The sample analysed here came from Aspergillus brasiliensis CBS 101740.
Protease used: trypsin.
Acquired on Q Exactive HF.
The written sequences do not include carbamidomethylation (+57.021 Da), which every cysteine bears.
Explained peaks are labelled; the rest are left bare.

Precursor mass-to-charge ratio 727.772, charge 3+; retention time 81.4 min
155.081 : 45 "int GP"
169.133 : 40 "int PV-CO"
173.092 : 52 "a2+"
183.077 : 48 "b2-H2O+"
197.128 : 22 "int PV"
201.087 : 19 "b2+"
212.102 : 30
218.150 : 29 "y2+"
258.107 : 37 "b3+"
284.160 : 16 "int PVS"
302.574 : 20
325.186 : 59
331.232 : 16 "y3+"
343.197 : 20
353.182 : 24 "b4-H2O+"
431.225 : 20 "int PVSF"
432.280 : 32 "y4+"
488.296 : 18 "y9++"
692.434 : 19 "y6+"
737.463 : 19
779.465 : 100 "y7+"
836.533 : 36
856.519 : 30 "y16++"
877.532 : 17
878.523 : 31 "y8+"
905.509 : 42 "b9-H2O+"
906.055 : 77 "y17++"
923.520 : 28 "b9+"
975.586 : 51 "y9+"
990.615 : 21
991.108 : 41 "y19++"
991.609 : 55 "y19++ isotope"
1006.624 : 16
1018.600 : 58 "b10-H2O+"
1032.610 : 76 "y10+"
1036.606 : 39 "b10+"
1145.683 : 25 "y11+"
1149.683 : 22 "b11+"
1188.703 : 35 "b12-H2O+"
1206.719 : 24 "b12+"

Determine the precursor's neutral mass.
2180.294 Da, where the mass equals 3 times (m/z − 1.00728).

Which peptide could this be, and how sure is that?
EAGIVTRPVILGPVSFLTLAK
Assignment confidence: very high, 99%